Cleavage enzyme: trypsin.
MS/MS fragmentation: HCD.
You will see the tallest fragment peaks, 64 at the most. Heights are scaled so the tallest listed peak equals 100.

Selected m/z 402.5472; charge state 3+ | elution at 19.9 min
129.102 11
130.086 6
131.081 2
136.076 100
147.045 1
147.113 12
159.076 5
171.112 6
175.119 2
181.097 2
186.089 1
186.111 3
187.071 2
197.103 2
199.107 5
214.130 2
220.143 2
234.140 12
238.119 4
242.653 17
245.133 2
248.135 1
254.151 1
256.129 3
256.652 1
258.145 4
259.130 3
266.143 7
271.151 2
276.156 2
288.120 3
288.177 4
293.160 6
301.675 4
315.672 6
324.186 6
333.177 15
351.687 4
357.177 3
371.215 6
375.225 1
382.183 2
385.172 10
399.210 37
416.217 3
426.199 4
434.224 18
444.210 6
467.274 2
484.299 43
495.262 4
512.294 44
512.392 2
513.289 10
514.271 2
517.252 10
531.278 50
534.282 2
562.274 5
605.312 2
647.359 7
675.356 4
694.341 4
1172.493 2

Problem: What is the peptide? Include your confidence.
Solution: GRGQIYPTGEK
Assignment confidence: 99%
Other contenders: nothing close

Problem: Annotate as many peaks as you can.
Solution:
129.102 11 y1-H2O
130.086 6 y1-NH3
131.081 2 internal TG-CO
136.076 100 imm Y
147.045 1 n/a
147.113 12 y1
159.076 5 internal TG
171.112 6 internal PT-CO
175.119 2 n/a
181.097 2 internal PT-H2O
186.089 1 internal GQ
186.111 3 n/a
187.071 2 internal GE
197.103 2 b2-NH3
199.107 5 internal PT
214.130 2 b2
220.143 2 n/a
234.140 12 n/a
238.119 4 internal PTG-H2O
242.653 17 n/a
245.133 2 n/a
248.135 1 b5-NH3++
254.151 1 n/a
256.129 3 internal PTG
256.652 1 b5++
258.145 4 y2-H2O
259.130 3 y2-NH3
266.143 7 y5++
271.151 2 b3
276.156 2 y2
288.120 3 internal TGE
288.177 4 n/a
293.160 6 n/a
301.675 4 n/a
315.672 6 n/a
324.186 6 n/a
333.177 15 y3
351.687 4 n/a
357.177 3 n/a
371.215 6 a4
375.225 1 n/a
382.183 2 b4-NH3
385.172 10 internal PTGE
399.210 37 b4
416.217 3 y4-H2O
426.199 4 n/a
434.224 18 y4
444.210 6 n/a
467.274 2 n/a
484.299 43 a5
495.262 4 b5-NH3
512.294 44 b5
512.392 2 n/a
513.289 10 n/a
514.271 2 n/a
517.252 10 n/a
531.278 50 y5
534.282 2 n/a
562.274 5 n/a
605.312 2 n/a
647.359 7 a6
675.356 4 b6
694.341 4 y6
1172.493 2 n/a

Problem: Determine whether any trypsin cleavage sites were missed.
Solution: The peptide has 1, after R2.